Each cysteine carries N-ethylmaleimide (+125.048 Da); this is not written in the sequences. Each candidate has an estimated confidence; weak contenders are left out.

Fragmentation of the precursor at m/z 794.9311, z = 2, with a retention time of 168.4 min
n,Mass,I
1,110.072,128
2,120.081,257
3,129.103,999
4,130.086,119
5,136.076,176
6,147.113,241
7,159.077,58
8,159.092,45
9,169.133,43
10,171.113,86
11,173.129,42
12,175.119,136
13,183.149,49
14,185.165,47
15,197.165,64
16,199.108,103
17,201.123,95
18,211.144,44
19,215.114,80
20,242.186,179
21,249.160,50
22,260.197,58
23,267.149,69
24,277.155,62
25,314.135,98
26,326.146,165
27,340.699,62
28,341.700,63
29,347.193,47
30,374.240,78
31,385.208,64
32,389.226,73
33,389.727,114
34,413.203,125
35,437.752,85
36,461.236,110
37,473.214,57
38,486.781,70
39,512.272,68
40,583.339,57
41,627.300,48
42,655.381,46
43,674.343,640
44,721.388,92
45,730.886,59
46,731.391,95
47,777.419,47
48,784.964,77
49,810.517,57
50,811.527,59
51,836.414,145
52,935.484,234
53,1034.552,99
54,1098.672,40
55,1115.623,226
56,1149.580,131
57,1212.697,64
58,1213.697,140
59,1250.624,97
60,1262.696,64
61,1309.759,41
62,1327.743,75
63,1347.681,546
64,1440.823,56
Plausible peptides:
1. KLPTDVVDFINAEK (high)
Modifications: none
Calculated monoisotopic mass: 1587.8508 Da
Error: -2.0 ppm
Intensity explained: 57%
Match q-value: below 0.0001
Interpreted peaks:
* 129.103 = y1-H2O
* 674.343 = y12(2+)
* 1347.681 = y12
* 120.081 = imm F
* 147.113 = y1
* 935.484 = y8
* 242.186 = b2
* 836.414 = y7
* 1149.580 = y10
* 413.203 = int(PTDV)
* 130.086 = y1-NH3
* 461.236 = y4
* 1034.552 = y9
* 314.135 = int(PTD)
* 1250.624 = y11
* 731.391 = y13(2+) M+1
* 721.388 = y6
* 512.272 = int(PTDVV)
* 730.886 = y13(2+)
* 627.300 = int(PTDVVD)
* 347.193 = y3

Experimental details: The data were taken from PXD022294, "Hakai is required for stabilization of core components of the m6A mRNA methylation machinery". The sample comes from Drosophila melanogaster. Recorded for this sample: strain: S2R+; material: cells; genotype: control knockdown (lacZ dsRNA). enzyme=trypsin. Precursors were fragmented using HCD; instrument: Q Exactive Plus.